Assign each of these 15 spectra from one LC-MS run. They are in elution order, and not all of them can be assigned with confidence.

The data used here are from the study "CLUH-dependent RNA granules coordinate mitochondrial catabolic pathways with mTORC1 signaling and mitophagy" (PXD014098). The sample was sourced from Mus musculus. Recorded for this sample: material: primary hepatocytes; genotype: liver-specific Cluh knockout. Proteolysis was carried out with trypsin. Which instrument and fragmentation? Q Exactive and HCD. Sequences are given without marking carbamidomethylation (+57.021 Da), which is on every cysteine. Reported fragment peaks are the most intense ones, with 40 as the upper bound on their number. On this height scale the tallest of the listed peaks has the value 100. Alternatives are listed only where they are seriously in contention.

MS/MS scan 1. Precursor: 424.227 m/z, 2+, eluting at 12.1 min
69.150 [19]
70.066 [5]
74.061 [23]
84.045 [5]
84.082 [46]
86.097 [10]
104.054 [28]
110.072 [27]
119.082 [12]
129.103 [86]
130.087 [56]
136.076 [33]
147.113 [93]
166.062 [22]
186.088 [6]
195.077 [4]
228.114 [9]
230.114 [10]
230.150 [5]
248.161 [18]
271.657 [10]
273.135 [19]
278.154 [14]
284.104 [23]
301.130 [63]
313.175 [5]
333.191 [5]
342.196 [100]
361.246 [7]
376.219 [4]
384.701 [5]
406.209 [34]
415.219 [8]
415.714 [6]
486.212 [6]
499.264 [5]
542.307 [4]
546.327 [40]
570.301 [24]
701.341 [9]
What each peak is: 147.11 = y1 +K | 248.16 = y2 +T | 361.25 = y3 +L | 546.33 = y5 +GQ | 342.20 = y6^2 +H | 301.13 = b2 +YH | 486.21 = b4 +GQ | 129.10 = y1-H2O | 130.09 = y1-NH3 | 230.15 = y2-H2O | 333.19 = y6-H2O^2 | 273.14 = a2 | 415.22 = parent-NH3^2 | 186.09 = int(GQ) | 74.06 = Imm-T | 84.05 = Imm-Q-NH3 | 84.08 = Imm-K-NH3 | 86.10 = Imm-L/I | 110.07 = Imm-H | 136.08 = Imm-Y
Peptide call: YHGQLTK picked at isotope +1
Assignment confidence: 75%
Next best: none in contention

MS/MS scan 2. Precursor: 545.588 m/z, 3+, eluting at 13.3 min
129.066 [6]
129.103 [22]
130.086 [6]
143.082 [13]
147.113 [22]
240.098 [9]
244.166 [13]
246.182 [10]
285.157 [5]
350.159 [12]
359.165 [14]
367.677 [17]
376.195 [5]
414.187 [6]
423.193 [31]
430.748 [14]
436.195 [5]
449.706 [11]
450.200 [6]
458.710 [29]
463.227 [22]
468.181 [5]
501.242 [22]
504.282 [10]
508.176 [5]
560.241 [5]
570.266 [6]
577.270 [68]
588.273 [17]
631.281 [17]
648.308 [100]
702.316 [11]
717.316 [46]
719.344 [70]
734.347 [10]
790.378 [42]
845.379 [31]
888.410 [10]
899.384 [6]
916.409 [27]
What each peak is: 376.20 = y3 +NSR | 463.23 = y4 +S | 577.27 = y5 +N | 648.31 = y6 +A | 719.34 = y7 +A | 790.38 = y8 +A | 359.17 = b3 +DSR | 501.24 = b5 +AA | 588.27 = b6 +S | 717.32 = b7 +E | 845.38 = b8 +Q | 423.19 = b8^2 | 916.41 = b9 +A | 458.71 = b9^2 | 560.24 = y5-NH3 | 631.28 = y6-NH3 | 702.32 = y7-NH3 | 570.27 = b6-H2O | 350.16 = b7-H2O^2 | 414.19 = b8-H2O^2 | 899.38 = b9-NH3 | 449.71 = b9-H2O^2 | 450.20 = b9-NH3^2 | 143.08 = int(AA)
Peptide call: DSRAASEQAAANSNSR
Assignment confidence: 99%
Next best: none in contention
Mods: none | Calculated monoisotopic mass: 1633.7404 Da | Bonds covered: 10 of 15 | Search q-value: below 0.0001

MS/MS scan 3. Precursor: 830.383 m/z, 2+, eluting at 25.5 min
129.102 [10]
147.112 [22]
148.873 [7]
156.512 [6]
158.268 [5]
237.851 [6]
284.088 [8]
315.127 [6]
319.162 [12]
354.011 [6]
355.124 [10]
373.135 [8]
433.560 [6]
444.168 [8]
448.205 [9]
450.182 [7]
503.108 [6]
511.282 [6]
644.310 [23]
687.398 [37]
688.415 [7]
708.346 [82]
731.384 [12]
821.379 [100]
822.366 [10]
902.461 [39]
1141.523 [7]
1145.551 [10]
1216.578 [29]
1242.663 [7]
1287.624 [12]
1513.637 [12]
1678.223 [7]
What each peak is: 147.11 = y1 +K | 319.16 = y3 +GD | 448.21 = y4 +E | 902.46 = y8 | 1145.55 = y10 +QD | 1216.58 = y11 +A | 1287.62 = y12 +A | 644.31 = y12^2 | 708.35 = y14^2 +GA | 373.14 = b4 | 444.17 = b5 +A | 1513.64 = b15 | 129.10 = y1-H2O | 284.09 = b3-H2O | 355.12 = b4-H2O | 821.38 = parent-H2O^2 | 315.13 = int(AQD)
Peptide call: EDGAAAQDGRLQEGDK
Assignment confidence: 99%
Next best: none in contention
Mods: none | Calculated monoisotopic mass: 1658.7496 Da | Bonds covered: 8 of 15 | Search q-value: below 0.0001

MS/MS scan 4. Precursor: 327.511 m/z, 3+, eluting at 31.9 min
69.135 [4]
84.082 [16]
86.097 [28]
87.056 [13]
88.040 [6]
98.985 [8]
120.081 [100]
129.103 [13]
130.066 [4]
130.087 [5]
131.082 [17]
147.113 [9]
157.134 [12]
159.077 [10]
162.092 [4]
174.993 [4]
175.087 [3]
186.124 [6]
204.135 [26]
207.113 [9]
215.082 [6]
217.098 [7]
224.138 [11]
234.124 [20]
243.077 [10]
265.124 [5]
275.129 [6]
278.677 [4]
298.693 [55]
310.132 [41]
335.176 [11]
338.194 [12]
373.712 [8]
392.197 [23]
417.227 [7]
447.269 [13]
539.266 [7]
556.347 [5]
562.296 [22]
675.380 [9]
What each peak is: 147.11 = y1 +K | 204.14 = y2 +G | 447.27 = y4 +SR | 224.14 = y4^2 | 562.30 = y5 +D | 675.38 = y6 +L | 338.19 = y6^2 | 373.71 = y7^2 +A | 417.23 = y8^2 +S | 129.10 = y1-H2O | 130.09 = y1-NH3 | 186.12 = y2-H2O | 217.10 = b2-H2O | 207.11 = a2 | 131.08 = int(SA-CO) | 159.08 = int(SA) | 84.08 = Imm-K-NH3 | 86.10 = Imm-L/I | 88.04 = Imm-D | 120.08 = Imm-F
Peptide call: FSALDSRGK
Assignment confidence: 99%
Next best: none in contention
Mods: none | Calculated monoisotopic mass: 979.5087 Da | Bonds covered: 7 of 8 | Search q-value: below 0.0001

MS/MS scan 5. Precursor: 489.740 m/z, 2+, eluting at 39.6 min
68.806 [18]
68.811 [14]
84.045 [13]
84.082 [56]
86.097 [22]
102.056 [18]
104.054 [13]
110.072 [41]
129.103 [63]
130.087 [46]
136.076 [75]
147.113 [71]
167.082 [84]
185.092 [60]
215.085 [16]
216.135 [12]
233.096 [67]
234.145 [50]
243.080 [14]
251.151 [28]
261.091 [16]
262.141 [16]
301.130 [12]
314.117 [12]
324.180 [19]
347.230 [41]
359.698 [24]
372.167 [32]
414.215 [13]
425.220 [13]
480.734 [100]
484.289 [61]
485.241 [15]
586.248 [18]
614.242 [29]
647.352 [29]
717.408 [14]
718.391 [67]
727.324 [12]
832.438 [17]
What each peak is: 147.11 = y1 +K | 234.15 = y2 +S | 347.23 = y3 +L | 484.29 = y4 +H | 647.35 = y5 +Y | 324.18 = y5^2 | 718.39 = y6 +A | 359.70 = y6^2 | 425.22 = y7^2 +M | 261.09 = b2 +EM | 129.10 = y1-H2O | 130.09 = y1-NH3 | 216.14 = y2-H2O | 243.08 = b2-H2O | 314.12 = b3-H2O | 614.24 = b5-H2O | 727.32 = b6-H2O | 102.06 = a1 | 233.10 = a2 | 480.73 = parent-H2O^2 | 251.15 = int(HL) | 301.13 = int(YH) | 372.17 = int(AYH) | 414.22 = int(YHL) | 84.05 = Imm-E-H2O | 84.08 = Imm-K-NH3 | 86.10 = Imm-L/I | 104.05 = Imm-M | 110.07 = Imm-H | 136.08 = Imm-Y
Peptide call: EMAYHLSK
Assignment confidence: 99%
Next best: none in contention
Mods: none | Calculated monoisotopic mass: 977.4641 Da | Bonds covered: 7 of 7 | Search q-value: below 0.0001

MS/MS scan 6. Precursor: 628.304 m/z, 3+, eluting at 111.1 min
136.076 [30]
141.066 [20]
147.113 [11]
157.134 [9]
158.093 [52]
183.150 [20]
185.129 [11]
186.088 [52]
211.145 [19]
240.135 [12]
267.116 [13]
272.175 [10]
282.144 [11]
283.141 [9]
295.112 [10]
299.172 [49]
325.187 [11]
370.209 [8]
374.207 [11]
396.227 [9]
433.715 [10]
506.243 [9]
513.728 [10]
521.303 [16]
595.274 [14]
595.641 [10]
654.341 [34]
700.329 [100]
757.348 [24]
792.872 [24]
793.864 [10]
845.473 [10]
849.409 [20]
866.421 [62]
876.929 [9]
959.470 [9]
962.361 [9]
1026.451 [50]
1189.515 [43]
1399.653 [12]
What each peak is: 147.11 = y1 +K | 654.34 = y5 | 866.42 = y7 +PD | 433.72 = y7^2 | 1026.45 = y8 +C | 513.73 = y8^2 | 1189.52 = y9 +Y | 1399.65 = y11 +PL | 700.33 = y11^2 | 757.35 = y12^2 +N | 792.87 = y13^2 +A | 849.41 = y14^2 +L | 186.09 = b2 +NA | 299.17 = b3 +L | 370.21 = b4 +A | 282.14 = b3-NH3 | 158.09 = a2 | 157.13 = int(AL-CO) | 183.15 = int(PL-CO) | 185.13 = int(AL) | 211.15 = int(PL) | 283.14 = int(ANP) | 325.19 = int(NPL) | 374.21 = int(PLY) | 396.23 = int(LANP) | 136.08 = Imm-Y
Peptide call: NALANPLYCPDYRMGK
Assignment confidence: 99%
Next best: none in contention
Mods: only the fixed ones | Calculated monoisotopic mass: 1881.8866 Da | Bonds covered: 9 of 15 | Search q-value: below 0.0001

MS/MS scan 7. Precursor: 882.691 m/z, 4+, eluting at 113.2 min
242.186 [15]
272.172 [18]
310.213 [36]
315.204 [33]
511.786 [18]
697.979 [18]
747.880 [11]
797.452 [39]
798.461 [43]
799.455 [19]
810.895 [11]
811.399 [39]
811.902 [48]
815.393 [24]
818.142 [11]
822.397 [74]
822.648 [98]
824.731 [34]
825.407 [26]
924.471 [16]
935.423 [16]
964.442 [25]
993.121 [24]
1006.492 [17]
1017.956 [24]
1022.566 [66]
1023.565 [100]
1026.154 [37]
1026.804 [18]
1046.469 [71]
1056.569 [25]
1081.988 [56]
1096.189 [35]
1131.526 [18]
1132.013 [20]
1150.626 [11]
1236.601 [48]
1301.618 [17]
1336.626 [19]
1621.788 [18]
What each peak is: 315.20 = y3 +PAK | 1017.96 = y19^2 | 1046.47 = y20^2 +G | 697.98 = y20^3 | 1081.99 = y21^2 +A | 1131.53 = y22^2 +V | 1236.60 = y24^2 +PL | 824.73 = y24^3 | 1336.63 = y26^2 +AE | 993.12 = y29^3 +SSM | 1096.19 = y32^3 +PIV | 822.40 = y32^4 | 242.19 = b2 +KI | 1056.57 = b10 | 1026.15 = b30^3 | 310.21 = int(PIV) | 822.65 = y32^4 iso1
Peptide call: KIPIVSSMAEPLVAGPDEKGETSAESEHDAHPAK
Assignment confidence: 90%
Next best: none in contention
Mods: none | Calculated monoisotopic mass: 3526.7250 Da | Bonds covered: 10 of 33 | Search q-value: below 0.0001

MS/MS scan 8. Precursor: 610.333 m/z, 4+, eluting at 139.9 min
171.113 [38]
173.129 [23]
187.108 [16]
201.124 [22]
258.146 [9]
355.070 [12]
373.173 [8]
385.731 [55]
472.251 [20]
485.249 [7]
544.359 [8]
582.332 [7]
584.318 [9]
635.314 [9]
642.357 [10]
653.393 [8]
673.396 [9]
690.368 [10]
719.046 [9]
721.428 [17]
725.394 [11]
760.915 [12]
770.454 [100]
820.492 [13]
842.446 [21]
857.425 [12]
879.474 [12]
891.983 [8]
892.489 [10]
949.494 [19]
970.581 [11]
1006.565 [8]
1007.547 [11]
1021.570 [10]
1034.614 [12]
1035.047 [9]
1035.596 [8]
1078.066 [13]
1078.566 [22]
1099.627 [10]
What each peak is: 544.36 = y4 | 673.40 = y5 +E | 770.45 = y6 +P | 385.73 = y6^2 | 970.58 = y8 +TV | 725.39 = y12^2 | 760.92 = y13^2 +A | 842.45 = y14^2 +Y | 891.98 = y15^2 +V | 949.49 = y16^2 +D | 1078.07 = y19^2 +SGL | 719.05 = y19^3 | 171.11 = b2 +VA | 173.13 = int(LS-CO) | 201.12 = int(LS) | 258.15 = int(LSG) | 373.17 = int(SGLD) | 892.49 = y15^2 iso1 | 1078.57 = y19^2 iso1
Peptide call: VALSGLDVYAHNVETVPELQRK
Assignment confidence: 99%
Next best: none in contention
Mods: none | Calculated monoisotopic mass: 2437.2965 Da | Bonds covered: 11 of 21 | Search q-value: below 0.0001

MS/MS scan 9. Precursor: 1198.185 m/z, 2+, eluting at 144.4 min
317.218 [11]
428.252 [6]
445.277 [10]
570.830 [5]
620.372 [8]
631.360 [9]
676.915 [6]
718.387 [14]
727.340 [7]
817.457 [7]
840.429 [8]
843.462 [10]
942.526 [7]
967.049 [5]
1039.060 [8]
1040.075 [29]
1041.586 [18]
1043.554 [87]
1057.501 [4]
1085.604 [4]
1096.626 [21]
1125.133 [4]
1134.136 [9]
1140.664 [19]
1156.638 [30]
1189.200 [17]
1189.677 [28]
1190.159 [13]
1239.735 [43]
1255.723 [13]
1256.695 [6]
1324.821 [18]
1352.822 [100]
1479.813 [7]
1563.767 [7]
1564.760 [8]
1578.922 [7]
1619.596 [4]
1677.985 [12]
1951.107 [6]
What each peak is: 317.22 = y3 +LGK | 445.28 = y4 +Q | 631.36 = y5 +W | 718.39 = y6 +S | 817.46 = y7 +V | 1043.55 = y9 +PE | 1156.64 = y10 +I | 1255.72 = y11 +V | 843.46 = b7 | 942.53 = b8 +V | 1041.59 = b9 +V | 1140.66 = b10 +V | 570.83 = b10^2 | 1239.74 = b11 +V | 620.37 = b11^2 | 1352.82 = b12 +I | 676.92 = b12^2 | 1578.92 = b14 +PE | 1677.99 = b15 +V | 1951.11 = b17 +SW | 1040.08 = b18^2 +Q | 1096.63 = b19^2 +L | 1125.13 = b20^2 +G | 428.25 = y4-NH3 | 967.05 = b17-H2O^2 | 1324.82 = a12 | 1189.20 = parent-H2O^2 | 1189.68 = parent-NH3^2 | 727.34 = int(PEVSWQ)
Peptide call: LIHRGHEVVVVIPEVSWQLGK
Assignment confidence: 99%
Next best: none in contention
Mods: none | Calculated monoisotopic mass: 2394.3536 Da | Bonds covered: 13 of 20 | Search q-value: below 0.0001

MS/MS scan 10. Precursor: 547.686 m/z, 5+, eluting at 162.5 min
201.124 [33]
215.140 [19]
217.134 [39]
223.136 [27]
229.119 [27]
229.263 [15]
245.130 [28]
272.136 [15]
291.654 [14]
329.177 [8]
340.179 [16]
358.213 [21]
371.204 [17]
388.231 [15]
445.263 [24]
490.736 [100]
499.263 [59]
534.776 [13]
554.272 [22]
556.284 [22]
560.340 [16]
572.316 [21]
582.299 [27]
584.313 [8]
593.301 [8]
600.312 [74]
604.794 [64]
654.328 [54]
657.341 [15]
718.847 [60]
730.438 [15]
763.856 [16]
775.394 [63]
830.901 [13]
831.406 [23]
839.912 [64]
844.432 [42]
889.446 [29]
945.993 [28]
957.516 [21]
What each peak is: 445.26 = y4 | 223.14 = y4^2 | 657.34 = y6 +PD | 329.18 = y6^2 | 490.74 = y9^2 +GHE | 604.79 = y11^2 +LD | 654.33 = y12^2 +V | 718.85 = y13^2 +E | 775.39 = y14^2 +L | 839.91 = y15^2 +E | 889.45 = y16^2 +V | 593.30 = y16^3 | 945.99 = y17^2 +L | 272.14 = b2 +RD | 371.20 = b3 +V | 499.26 = b4 +Q | 600.31 = b5 +T | 844.43 = b7 +PF | 957.52 = b8 +L | 830.90 = y15-H2O^2 | 831.41 = y15-NH3^2 | 582.30 = b5-H2O | 291.65 = b5-H2O^2 | 340.18 = b6-H2O^2 | 584.31 = b10-H2O^2 | 572.32 = a5 | 201.12 = int(VE-CO) | 217.13 = int(PF-CO) | 229.12 = int(VE) | 245.13 = int(PF) | 358.21 = int(PFL)
Peptide call: RDVQTPFLVELEVLDGHEPDGGRR
Assignment confidence: 99%
Next best: none in contention
Mods: none | Calculated monoisotopic mass: 2733.3834 Da | Bonds covered: 14 of 23 | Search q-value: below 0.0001

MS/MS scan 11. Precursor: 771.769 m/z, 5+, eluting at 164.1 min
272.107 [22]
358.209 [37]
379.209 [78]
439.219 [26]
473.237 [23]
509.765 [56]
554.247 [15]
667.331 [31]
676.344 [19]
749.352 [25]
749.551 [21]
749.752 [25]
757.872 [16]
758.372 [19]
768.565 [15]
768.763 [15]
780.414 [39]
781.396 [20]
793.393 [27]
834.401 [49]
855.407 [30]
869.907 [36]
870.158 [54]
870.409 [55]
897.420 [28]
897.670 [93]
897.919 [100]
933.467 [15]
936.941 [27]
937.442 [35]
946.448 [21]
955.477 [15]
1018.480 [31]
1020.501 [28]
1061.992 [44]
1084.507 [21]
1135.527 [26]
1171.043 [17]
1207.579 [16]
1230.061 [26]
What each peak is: 439.22 = y3 +YEK | 554.25 = y4 +D | 667.33 = y5 +I | 780.41 = y6 +L | 509.77 = y8^2 +TH | 855.41 = y14^2 | 936.94 = y15^2 +Y | 1018.48 = y16^2 +Y | 1061.99 = y17^2 +S | 1135.53 = y18^2 +F | 1171.04 = y19^2 +A | 379.21 = b3 +LHQ | 676.34 = b12^2 | 757.87 = b13^2 +Y | 793.39 = b14^2 +A | 758.37 = b13^2 iso1 | 937.44 = y15^2 iso1
Peptide call: LHQPEEVRGSAFYAFSYYYDRAADTHLIDYEK
Assignment confidence: 90%
Next best: none in contention
Mods: none | Calculated monoisotopic mass: 3853.8013 Da | Bonds covered: 13 of 31 | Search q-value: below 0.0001
Probable co-eluting peptide: GTMLGKIEFEGQSVDFVDPNK (3+, m/z 771.05): 358.21 = y3 | 473.24 = y4 | 834.40 = y7 | 933.47 = y8 | 1020.50 = y9

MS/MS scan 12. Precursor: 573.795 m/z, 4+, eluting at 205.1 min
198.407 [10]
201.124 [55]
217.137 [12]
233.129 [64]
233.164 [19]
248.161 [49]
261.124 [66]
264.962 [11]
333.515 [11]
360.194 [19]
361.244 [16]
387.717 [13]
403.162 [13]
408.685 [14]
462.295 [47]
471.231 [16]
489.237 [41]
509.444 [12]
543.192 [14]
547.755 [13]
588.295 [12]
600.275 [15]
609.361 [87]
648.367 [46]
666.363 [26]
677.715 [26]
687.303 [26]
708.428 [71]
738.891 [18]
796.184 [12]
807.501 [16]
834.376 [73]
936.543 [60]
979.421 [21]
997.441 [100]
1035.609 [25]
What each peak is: 248.16 = y2 +TK | 361.24 = y3 +I | 462.30 = y4 +T | 609.36 = y5 +F | 708.43 = y6 +V | 807.50 = y7 +V | 936.54 = y8 +E | 1035.61 = y9 +V | 648.37 = y11^2 +PY | 471.23 = b4 | 600.28 = b5 +E | 687.30 = b6 +S | 834.38 = b7 +F | 997.44 = b8 +Y | 547.76 = b9^2 +P | 408.69 = b7-H2O^2 | 979.42 = b8-H2O | 233.13 = int(YP-CO) | 261.12 = int(YP) | 360.19 = int(PYV) | 489.24 = int(PYVE)
Peptide call: ERGQESFYPYVEVVFTITK
Assignment confidence: 99%
Next best: none in contention
Mods: none | Calculated monoisotopic mass: 2291.1474 Da | Bonds covered: 14 of 18 | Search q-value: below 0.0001

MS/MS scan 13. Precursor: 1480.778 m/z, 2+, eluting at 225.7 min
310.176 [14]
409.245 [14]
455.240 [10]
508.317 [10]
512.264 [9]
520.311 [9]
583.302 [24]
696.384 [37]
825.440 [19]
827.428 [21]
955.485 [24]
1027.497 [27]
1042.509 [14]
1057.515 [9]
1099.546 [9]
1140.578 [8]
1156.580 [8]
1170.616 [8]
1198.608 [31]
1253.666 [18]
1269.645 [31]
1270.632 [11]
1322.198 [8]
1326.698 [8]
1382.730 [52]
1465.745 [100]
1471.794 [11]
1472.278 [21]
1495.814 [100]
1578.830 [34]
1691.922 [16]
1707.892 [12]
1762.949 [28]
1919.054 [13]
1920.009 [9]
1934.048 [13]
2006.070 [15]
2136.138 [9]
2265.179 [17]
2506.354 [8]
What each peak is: 310.18 = y2 +YK | 409.25 = y3 +V | 508.32 = y4 +V | 825.44 = y7 +TSE | 1027.50 = y9 +SD | 1140.58 = y10 +I | 1253.67 = y11 +L | 1465.75 = y13 +PD | 1578.83 = y14 +L | 1691.92 = y15 +L | 1762.95 = y16 +A | 1919.05 = y18 +GV | 2006.07 = y19 +S | 2265.18 = y21 +MQ | 1322.20 = y25^2 | 455.24 = b4 | 512.26 = b5 +G | 583.30 = b6 +A | 696.38 = b7 +I | 827.43 = b8 +M | 955.49 = b9 +Q | 1042.51 = b10 +S | 1099.55 = b11 +G | 1198.61 = b12 +V | 1269.65 = b13 +A | 1382.73 = b14 +L | 1495.81 = b15 +L | 1707.89 = b17 +PD | 1934.05 = b19 +LI | 2136.14 = b21 +SD | 1170.62 = a12 | 1471.79 = parent-H2O^2 | 1472.28 = parent-NH3^2
Peptide call: GLFHGAIMQSGVALLPDLISDTSEVVYK
Assignment confidence: 99%
Next best: none in contention
Mods: none | Calculated monoisotopic mass: 2959.5365 Da | Bonds covered: 20 of 27 | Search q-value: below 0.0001

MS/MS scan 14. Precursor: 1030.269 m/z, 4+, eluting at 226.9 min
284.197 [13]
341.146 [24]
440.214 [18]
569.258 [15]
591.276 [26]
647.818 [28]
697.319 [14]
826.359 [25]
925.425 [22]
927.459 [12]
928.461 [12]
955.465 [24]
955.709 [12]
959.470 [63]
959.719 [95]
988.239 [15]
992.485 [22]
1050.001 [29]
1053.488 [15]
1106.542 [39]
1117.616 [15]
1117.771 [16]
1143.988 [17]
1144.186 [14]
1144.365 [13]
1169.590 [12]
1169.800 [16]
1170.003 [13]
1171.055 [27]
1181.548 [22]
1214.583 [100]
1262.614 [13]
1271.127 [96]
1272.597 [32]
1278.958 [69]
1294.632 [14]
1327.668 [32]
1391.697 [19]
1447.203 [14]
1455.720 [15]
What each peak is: 927.46 = y8 | 992.49 = y17^2 | 1050.00 = y18^2 +D | 1106.54 = y19^2 +L | 1171.06 = y20^2 +E | 1214.58 = y21^2 +S | 1271.13 = y22^2 +L | 1327.67 = y23^2 +I | 1391.70 = y24^2 +Q | 1455.72 = y25^2 +Q | 1278.96 = y33^3 | 959.47 = y33^4 | 284.20 = b3 +GIL | 1262.61 = y22-NH3^2 | 1447.20 = y25-NH3^2 | 341.15 = int(PQD) | 440.21 = int(PQDV) | 569.26 = int(PQDVE) | 697.32 = int(PQDVEQ) | 928.46 = y8 iso1 | 959.72 = y33^4 iso1
Peptide call: GILPQDVEQEVQQILSELDMQNIRDDLAEHLSEGQK
Assignment confidence: 90%
Next best: none in contention
Mods: none | Calculated monoisotopic mass: 4117.0274 Da | Bonds covered: 11 of 35 | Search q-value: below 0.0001

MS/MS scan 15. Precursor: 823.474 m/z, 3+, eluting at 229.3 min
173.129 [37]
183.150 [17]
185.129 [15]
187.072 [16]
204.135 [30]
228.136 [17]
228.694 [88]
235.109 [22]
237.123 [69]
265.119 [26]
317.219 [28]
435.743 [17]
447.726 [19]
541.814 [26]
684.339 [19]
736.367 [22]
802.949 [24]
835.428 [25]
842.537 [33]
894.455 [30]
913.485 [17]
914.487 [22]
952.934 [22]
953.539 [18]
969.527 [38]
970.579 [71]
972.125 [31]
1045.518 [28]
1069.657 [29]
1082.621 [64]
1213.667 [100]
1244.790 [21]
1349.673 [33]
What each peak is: 204.14 = y2 +GK | 317.22 = y3 +L | 842.54 = y8 | 970.58 = y9 +Q | 1069.66 = y10 +V | 435.74 = b8^2 | 969.53 = b9 +V | 1082.62 = b10 +L | 541.81 = b10^2 | 1213.67 = b11 +M | 185.13 = int(AL) | 228.14 = int(VQ)
Peptide call: DRLTVTSPVLMWVQALDLILGK
Assignment confidence: 90%
Next best: none in contention
Mods: none | Calculated monoisotopic mass: 2467.3873 Da | Bonds covered: 9 of 21 | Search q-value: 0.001